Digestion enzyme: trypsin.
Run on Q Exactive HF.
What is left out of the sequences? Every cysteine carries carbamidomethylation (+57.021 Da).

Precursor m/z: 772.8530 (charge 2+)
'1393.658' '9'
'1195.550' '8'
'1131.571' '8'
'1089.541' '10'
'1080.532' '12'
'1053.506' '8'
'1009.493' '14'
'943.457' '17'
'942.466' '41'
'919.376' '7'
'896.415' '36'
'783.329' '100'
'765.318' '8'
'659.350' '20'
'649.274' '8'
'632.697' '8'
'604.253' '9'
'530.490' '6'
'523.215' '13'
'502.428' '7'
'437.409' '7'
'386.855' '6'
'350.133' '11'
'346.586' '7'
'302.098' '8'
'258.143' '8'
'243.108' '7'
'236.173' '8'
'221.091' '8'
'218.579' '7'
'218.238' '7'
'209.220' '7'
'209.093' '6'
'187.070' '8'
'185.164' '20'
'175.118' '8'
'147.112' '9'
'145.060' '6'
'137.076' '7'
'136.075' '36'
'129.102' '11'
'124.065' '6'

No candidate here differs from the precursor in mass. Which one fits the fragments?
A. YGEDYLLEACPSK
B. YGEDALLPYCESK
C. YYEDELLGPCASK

Candidate B. b and y ions with a match: 5 for A, 10 for B and 2 for C.

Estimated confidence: confident
Annotated peaks: 129.102 y1-H2O | 136.075 immonium Y | 147.112 y1 | 187.070 internal GE | 221.091 b2 | 302.098 internal GED | 350.133 b3 | 523.215 y4 | 649.274 b6 | 765.318 y6-H2O | 783.329 y6 | 896.415 y7 | 1009.493 y8 | 1080.532 y9 | 1195.550 y10